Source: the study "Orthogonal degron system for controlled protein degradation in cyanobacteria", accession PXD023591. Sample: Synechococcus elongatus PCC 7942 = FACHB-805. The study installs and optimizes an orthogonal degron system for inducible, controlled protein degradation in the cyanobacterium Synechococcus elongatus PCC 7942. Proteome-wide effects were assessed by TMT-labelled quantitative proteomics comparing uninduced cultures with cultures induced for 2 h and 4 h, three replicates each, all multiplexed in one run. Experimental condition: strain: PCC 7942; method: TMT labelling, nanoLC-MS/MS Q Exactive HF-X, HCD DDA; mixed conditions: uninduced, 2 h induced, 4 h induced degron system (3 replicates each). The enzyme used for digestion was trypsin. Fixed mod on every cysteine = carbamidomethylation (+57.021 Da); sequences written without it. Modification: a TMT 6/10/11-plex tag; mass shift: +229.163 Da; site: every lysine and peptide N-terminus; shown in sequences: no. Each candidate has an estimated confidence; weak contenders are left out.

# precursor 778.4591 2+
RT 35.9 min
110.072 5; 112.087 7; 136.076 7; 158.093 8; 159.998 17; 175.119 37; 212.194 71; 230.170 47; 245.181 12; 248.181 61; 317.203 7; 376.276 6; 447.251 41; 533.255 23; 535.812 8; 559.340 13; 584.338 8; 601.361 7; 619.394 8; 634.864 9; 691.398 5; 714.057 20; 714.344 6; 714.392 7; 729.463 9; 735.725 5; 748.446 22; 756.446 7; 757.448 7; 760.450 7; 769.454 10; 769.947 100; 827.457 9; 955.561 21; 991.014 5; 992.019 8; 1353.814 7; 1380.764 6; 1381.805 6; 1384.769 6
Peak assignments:
mz,ion
175.119,y1+ +R
729.463,y7+
955.561,y9+ +PE
317.203,b1+ +S
601.361,b3+ +QR
827.457,b5+ +PE
634.864,b10++
1381.805,b11+ +L
691.398,b11++
158.093,y1-NH3+
584.338,b3-NH3+
1353.814,a11+
769.454,prec-H2O++
769.947,prec-NH3++
112.087,immonium R-NH3
230.170,whole tag
First choice: SQRPETGLLGLR
Confidence: 0.90
PTMs: only the fixed ones; Chemical formula: C64[13C]4H119N20[15N]O20; Monoisotopic mass: 1554.9045 Da; Precursor mass error: -0.5 ppm; Intensity explained: 44%; Backbone bonds with an ion: 5 of 11; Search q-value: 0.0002; Protein match: 3-isopropylmalate dehydrogenase (leuB, Q31N34); Position in protein: 87-98; Precursor neutral mass: 1554.904 Da; Order not shown by the fragments: Q2-R3, P4-E5, T6-G10